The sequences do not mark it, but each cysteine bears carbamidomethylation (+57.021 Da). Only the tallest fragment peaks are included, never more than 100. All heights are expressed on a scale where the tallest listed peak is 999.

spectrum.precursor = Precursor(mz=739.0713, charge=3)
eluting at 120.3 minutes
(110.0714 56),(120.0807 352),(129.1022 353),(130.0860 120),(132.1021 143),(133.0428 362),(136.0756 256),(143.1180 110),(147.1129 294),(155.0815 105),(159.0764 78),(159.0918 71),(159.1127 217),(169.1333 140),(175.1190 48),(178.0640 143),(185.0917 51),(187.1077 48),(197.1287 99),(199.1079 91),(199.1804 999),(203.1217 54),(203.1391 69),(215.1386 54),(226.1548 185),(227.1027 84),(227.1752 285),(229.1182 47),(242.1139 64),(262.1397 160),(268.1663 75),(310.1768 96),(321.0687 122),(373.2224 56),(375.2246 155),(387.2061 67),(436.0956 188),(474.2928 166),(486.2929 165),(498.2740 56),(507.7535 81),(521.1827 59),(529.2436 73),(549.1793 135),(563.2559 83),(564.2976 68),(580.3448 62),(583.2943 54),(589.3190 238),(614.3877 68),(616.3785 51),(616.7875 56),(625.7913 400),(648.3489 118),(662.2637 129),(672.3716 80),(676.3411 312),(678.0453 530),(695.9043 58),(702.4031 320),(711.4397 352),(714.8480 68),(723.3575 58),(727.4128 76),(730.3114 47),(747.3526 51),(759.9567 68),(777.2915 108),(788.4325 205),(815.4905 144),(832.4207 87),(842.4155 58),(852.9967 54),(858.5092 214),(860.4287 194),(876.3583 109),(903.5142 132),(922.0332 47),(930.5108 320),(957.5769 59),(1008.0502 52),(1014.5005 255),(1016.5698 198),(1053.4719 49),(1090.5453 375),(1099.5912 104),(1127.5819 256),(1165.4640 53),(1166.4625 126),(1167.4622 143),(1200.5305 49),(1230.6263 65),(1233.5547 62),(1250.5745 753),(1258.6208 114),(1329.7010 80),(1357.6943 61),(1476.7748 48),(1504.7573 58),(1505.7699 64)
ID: YRDQIPSPGLMVFPKPVSAL
Chance of being right: 99%
Molecular formula: C103H163N25O27S
Theoretical neutral mass: 2214.1871 Da
Mass error: +2.2 ppm
Protein match: Sodium/potassium-transporting ATPase subunit beta-3 (ATP1B3, Q3T0C6)
Residues: 72-91
Protein's organism: Bos taurus
Precursor neutral mass: 2214.192 Da
Peak annotations:
120.08 Imm-F
132.10 y1
136.08 Imm-Y
203.14 y2
242.11 SPG internal
268.17 PGL internal
373.22 FPK internal
486.29 y5
498.27 PGLMV internal
507.75 b9++
563.26 b4
564.30 b10++
580.34 PKPVSA internal
583.29 PSPGLM internal
614.39 y6
648.35 a5
676.34 b5
711.44 y7
842.42 b7-H2O
858.51 y8
860.43 b7
957.58 y9
1014.50 b9
1099.59 a10
1127.58 b10
1230.63 a11
1258.62 b11
1329.70 a12
1357.69 b12
1476.77 a13
1504.76 b13
1505.77 b13 isotope

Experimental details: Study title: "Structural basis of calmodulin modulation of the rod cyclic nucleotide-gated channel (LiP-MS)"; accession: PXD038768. The sample was prepared from Bos taurus. Recorded for this sample: material: rod outer segment membranes. The enzyme used for digestion was trypsin. Instrument: Orbitrap Exploris 480 (fragmentation by HCD).